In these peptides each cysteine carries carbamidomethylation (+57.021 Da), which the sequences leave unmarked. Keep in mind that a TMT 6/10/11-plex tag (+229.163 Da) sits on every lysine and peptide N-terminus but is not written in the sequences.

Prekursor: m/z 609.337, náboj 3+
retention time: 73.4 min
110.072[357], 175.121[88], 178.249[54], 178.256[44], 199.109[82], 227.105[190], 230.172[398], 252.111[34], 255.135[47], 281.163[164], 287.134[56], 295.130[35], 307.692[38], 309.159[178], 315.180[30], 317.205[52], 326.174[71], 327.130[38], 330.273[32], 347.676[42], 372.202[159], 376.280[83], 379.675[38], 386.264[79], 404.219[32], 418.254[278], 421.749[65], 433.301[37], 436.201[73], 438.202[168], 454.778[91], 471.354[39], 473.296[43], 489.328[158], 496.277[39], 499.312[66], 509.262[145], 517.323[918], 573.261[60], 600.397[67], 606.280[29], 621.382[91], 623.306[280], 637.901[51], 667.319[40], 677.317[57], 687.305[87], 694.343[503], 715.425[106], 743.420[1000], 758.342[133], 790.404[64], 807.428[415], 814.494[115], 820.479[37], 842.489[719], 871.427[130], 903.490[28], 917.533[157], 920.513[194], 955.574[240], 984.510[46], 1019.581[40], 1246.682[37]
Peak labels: {"y1": 175.121, "y4": 436.201, "y5": 573.261, "y5++": 287.134, "y6": 687.305, "y7": 758.342, "y7++": 379.675, "y8": 871.427, "y9": 984.510, "b1": 317.205, "b2": 418.254, "b3": 517.323, "b5": 743.420, "b6": 842.489, "b7": 955.574, "y3-CH4SO": 315.180, "y4-CH4SO": 372.202, "y5-CH4SO": 509.262, "y5-CH4SO++": 255.135, "y6-CH4SO": 623.306, "y7-CH4SO": 694.343, "y7-CH4SO++": 347.676, "y8-CH4SO": 807.428, "y9-CH4SO": 920.513, "y10-CH4SO": 1019.581, "b3-H2O": 499.312, "a3": 489.328, "a5": 715.425, "a6": 814.494, "int. PE-CO": 199.109, "int. PE": 227.105, "int. NH": 252.111, "int. VPE": 326.174, "imm. H": 110.072, "whole tag": 230.172}
Sequence: STVPEVIIANHGGM(+15.99)R (very high)
PTMs: oxidation on M14
Theoretical neutral mass: 1824.9719 Da
Explained intensity: 79%
Bond coverage: 11 of 14
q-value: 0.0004
Source protein: Purine nucleoside phosphorylase (Dhaf_3448, B8FPN4)
Precursor neutral mass: 1824.989 Da
Peptide ends: one end was not made by the enzyme

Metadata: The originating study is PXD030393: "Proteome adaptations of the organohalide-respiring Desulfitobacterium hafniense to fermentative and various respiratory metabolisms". Organism(s): Desulfitobacterium hafniense DCB-2. Protease for the digest: trypsin. The peptide ions were fragmented by HCD; the mass spectrometer was Orbitrap Fusion Lumos.